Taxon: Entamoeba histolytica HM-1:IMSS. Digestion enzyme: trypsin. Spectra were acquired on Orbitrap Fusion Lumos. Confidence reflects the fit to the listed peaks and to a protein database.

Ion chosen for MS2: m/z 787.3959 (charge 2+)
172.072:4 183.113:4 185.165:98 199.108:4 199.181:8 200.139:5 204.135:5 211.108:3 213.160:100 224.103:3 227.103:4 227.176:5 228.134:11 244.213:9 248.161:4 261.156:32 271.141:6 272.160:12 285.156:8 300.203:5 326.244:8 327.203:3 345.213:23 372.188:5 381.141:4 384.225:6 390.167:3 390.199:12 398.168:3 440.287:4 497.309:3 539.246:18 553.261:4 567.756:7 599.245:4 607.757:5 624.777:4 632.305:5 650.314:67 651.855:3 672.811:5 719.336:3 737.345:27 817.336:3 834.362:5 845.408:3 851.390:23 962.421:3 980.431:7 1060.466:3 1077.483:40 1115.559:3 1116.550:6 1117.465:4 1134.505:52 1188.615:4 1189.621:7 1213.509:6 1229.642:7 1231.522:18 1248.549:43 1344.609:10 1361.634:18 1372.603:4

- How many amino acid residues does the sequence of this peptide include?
  It has 15 residues.

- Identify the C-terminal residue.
  That is lysine (K).

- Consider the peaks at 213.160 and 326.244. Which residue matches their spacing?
  Measured gap 113.084 versus residue mass 113.084: a match to leucine or isoleucine (L/I).

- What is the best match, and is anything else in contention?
  1. VIINGPENSPYEGGK, probability 0.99

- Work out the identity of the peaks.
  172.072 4 internal NG
183.113 4 ?
185.165 98 a(2)
199.108 4 internal PE-28
199.181 8 internal II-28
200.139 5 internal IN-28
204.135 5 y(2)
211.108 3 ?
213.160 100 b(2)
224.103 3 ?
227.103 4 internal PE
227.176 5 internal II
228.134 11 internal IN
244.213 9 ?
248.161 4 ?
261.156 32 y(3)
271.141 6 ?
272.160 12 ?
285.156 8 internal ING
300.203 5 ?
326.244 8 b(3)
327.203 3 ?
345.213 23 ?
372.188 5 y(4)-18
381.141 4 ?
384.225 6 ?
390.167 3 internal PYE
390.199 12 y(4)
398.168 3 internal NGPE
440.287 4 b(4)
497.309 3 b(5)
539.246 18 y(10)^2+
553.261 4 y(5)
567.756 7 y(11)^2+
599.245 4 ?
607.757 5 ?
624.777 4 y(12)^2+
632.305 5 y(6)-18
650.314 67 y(6)
651.855 3 ?
672.811 5 y(13)-17^2+
719.336 3 y(7)-18
737.345 27 y(7)
817.336 3 ?
834.362 5 y(8)-17
845.408 3 ?
851.390 23 y(8)
962.421 3 y(9)-18
980.431 7 y(9)
1060.466 3 y(10)-17
1077.483 40 y(10)
1115.559 3 ?
1116.550 6 ?
1117.465 4 ?
1134.505 52 y(11)
1188.615 4 ?
1189.621 7 ?
1213.509 6 ?
1229.642 7 ?
1231.522 18 y(12)-17
1248.549 43 y(12)
1344.609 10 y(13)-17
1361.634 18 y(13)
1372.603 4 ?
Probably mixed in: TGLLSQEKEEIPTK, charge 2, m/z 786.93; its peaks: y(2) 248.161, b(3) 272.160, y(3) 345.213, b(10) 1115.559, y(10) 1188.615